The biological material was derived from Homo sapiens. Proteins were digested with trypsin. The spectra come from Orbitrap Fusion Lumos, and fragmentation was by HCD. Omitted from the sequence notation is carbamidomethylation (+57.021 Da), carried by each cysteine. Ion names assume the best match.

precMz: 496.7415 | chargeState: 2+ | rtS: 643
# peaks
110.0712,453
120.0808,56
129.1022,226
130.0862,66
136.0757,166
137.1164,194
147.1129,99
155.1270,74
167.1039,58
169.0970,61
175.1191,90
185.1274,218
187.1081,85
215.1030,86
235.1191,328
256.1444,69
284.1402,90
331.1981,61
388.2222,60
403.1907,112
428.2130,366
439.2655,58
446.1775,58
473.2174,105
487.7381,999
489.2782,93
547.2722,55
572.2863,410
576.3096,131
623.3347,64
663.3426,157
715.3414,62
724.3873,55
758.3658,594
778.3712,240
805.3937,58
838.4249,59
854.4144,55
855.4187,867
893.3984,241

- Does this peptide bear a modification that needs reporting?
  Yes, list a heavy SILAC label on R7.

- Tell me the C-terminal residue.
  Arginine, i.e. R.

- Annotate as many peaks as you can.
  y1 +R[Label:13C(6)15N(4)] (185.1274), y3 +CQ (473.2174), y4 +V (572.2863), y5 +W (758.3658), y6 +P (855.4187), y6^2+ (428.2130), b2 +HP (235.1191), b3-H2O (403.1907), p-H2O^2+ (487.7381), int(PW-CO) (256.1444), int(PW) (284.1402), H immonium (110.0712)

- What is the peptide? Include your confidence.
  HPWVCQR[Label:13C(6)15N(4)]
Reliability: very strong

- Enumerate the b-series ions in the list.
  b2.

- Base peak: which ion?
  The ion p-H2O^2+ gives the peak at m/z 487.7381; it corresponds to the whole peptide after loss of water.

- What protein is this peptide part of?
  Calcium/calmodulin-dependent protein kinase type II subunit beta (CAMK2B, Q13554), residues 269 to 275; it is shared, with other genes numbering 1.

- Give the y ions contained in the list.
  y1, y3, y4, y5 and y6.